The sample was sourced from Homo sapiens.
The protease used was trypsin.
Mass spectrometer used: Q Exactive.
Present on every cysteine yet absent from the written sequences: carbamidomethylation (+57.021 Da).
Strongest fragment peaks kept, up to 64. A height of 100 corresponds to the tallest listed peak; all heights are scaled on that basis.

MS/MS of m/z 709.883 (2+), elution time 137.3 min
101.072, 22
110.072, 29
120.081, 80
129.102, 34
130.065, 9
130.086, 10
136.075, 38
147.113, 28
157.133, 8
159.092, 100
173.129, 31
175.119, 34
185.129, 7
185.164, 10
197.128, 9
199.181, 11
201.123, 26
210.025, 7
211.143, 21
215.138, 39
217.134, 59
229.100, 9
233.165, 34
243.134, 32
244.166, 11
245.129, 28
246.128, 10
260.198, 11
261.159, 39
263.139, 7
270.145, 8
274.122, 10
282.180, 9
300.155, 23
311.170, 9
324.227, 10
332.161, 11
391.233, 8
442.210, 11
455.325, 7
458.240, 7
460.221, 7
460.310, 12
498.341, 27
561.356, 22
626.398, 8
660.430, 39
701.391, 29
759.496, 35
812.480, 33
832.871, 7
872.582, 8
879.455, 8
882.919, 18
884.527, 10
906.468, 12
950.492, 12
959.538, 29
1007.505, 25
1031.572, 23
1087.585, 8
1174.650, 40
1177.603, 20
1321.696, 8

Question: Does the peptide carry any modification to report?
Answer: No, nothing to report.

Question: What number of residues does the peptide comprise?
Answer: 11 residues in total.

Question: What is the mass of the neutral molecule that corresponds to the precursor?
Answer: Take the m/z, subtract 1.00728, multiply what remains by 2, and you get 1417.751 Da.

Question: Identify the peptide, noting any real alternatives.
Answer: PFSQFWQPLLR 99%

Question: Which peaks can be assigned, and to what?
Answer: imm. Q at 101.072, imm. F at 120.081, imm. W at 159.092, y1 at 175.119, a2 at 217.134, b2 at 245.129, internal PLL at 324.227, b3 at 332.161, b4-H2O at 442.210, b4 at 460.221, y4 at 498.341, y5 at 626.398, y6 at 812.480, y7 at 959.538, y9 at 1174.650, y10 at 1321.696